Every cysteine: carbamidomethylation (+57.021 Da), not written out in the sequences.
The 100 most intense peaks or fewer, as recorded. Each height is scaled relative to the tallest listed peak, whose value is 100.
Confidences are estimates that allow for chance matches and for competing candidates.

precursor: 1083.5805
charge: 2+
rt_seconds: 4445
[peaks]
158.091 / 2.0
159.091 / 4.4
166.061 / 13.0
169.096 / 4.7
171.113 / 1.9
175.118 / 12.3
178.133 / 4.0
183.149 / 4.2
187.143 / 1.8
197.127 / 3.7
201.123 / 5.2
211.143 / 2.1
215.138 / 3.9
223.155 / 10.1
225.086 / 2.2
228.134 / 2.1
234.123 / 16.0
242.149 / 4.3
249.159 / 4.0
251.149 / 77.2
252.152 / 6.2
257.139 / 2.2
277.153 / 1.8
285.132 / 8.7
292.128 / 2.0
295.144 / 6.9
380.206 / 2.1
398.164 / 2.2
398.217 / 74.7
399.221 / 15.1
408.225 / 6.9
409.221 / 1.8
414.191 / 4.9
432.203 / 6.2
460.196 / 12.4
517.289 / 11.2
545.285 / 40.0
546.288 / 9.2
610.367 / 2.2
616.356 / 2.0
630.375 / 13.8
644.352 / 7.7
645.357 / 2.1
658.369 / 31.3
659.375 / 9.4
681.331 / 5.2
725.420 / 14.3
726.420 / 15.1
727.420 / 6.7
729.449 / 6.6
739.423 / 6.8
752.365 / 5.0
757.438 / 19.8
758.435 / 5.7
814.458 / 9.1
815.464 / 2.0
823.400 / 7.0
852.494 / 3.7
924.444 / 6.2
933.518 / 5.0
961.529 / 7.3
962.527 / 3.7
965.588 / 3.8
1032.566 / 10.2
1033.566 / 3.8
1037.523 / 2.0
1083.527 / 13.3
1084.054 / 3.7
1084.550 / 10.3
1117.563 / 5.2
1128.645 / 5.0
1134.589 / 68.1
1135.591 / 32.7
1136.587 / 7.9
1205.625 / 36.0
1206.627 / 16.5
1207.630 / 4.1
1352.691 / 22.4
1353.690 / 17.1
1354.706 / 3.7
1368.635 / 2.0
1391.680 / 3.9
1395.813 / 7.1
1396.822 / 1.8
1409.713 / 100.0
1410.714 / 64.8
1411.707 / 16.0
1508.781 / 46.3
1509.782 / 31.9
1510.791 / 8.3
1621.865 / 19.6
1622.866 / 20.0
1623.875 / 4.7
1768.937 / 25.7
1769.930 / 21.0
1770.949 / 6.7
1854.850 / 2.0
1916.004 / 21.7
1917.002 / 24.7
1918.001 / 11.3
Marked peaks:
ion	m/z
y1 +R	175.118
y3 +SF	409.221
y6 +GSQ	681.331
y7 +A	752.365
y8 +A	823.400
y9 +T	924.444
y11 +PL	1134.589
y12 +A	1205.625
y13 +F	1352.691
y14 +G	1409.713
y15 +V	1508.781
y16 +L	1621.865
y17 +F	1768.937
y18 +F	1916.004
b2 +LH	251.149
b3 +F	398.217
b4 +F	545.285
b5 +L	658.369
b6 +V	757.438
b7 +G	814.458
b8 +F	961.529
b9 +A	1032.566
y1-NH3	158.091
y11-NH3	1117.563
b3-H2O	380.206
b6-H2O	739.423
a2	223.155
a4	517.289
a5	630.375
internal-AP	169.096
internal-PL-CO	183.149
internal-LT-CO	187.143
internal-LT-H2O	197.127
internal-PL	211.143
internal-LT	215.138
internal-HF-CO	257.139
internal-HF	285.132
internal-FF	295.144
internal-FFL	408.225
internal-HFF	432.203
b2 M+1	252.152
b3 M+1	399.221
b4 M+1	546.288
b5 M+1	659.375
b6 M+1	758.435
b7 M+1	815.464
b8 M+1	962.527
b9 M+1	1033.566
y11 M+1	1135.591
y11 M+2	1136.587
y12 M+1	1206.627
y12 M+2	1207.630
y13 M+1	1353.690
y14 M+1	1410.714
y14 M+2	1411.707
y15 M+1	1509.782
y15 M+2	1510.791
y16 M+1	1622.866
y16 M+2	1623.875
y17 M+1	1769.930
y18 M+1	1917.002
y18 M+2	1918.001
First choice: LHFFLVGFAPLTAAGSQSFR
Confidence: 99%
Modifications: none
Formula: C104H152N26O25
Precursor error: +2.0 ppm

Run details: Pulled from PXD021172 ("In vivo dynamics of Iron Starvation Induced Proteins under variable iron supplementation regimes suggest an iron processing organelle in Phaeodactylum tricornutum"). Material from Phaeodactylum tricornutum was analysed. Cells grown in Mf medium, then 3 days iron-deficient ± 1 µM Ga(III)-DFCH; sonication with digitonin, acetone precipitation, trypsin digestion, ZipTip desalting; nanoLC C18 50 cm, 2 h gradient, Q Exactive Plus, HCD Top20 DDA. Experimental condition: material: cells. Digestion: trypsin. Spectrometer: Q Exactive Plus.